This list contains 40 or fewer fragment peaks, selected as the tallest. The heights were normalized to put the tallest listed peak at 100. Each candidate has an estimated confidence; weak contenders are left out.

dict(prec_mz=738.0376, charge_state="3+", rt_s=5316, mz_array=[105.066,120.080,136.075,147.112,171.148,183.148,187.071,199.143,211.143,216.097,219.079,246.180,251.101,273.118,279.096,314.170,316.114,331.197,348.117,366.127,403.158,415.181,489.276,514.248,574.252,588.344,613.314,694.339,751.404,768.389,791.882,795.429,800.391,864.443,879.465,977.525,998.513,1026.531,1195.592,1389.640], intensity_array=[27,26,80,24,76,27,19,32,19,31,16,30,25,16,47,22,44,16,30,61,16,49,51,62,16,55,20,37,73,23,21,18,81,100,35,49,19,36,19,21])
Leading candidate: VVDAEVPLSEM(+15.99)FQYVSNLR, probability 0.99
Modified residues: oxidation on M11; Calculated mass: 2211.0882 Da; Precursor error: +1.3 ppm; Backbone bonds with an ion: 10 of 18
Marked peaks:
mz,ion
120.080,imm(F)
136.075,imm(Y)
171.148,a2
183.148,int PL-28
187.071,int DA
199.143,b2
211.143,int PL
314.170,b3
316.114,int DAE
415.181,int VDAE
489.276,y4
514.248,b5
574.252,int PLSEM(+15.99)
588.344,y5
613.314,b6
751.404,y6
768.389,y13-64(2+)
791.882,y13-17(2+)
800.391,y13(2+)
879.465,y7
1026.531,y8
1389.640,y11
Looks chimeric with: YDSMLGIFDADVK, charge 2, m/z 737.35; its peaks: y1 147.112, y2 246.180, b2 279.096, b3 366.127, y6 694.339, y8 864.443, y9 977.525, y11 1195.592

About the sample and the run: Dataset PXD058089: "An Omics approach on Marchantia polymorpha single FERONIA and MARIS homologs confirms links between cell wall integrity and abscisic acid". Origin (species): Marchantia polymorpha. Conditions of this sample: run type: fraction series; material: thallus with rhizoids; pooled conditions: Tak-1, Tak-2, Mpfer-1, Mpmri-1; extract: strong cation exchange fractionation; fraction: SCX fraction 5. Enzymatic digestion was performed using trypsin. The measurements used Q Exactive Plus as the mass spectrometer and HCD for fragmentation.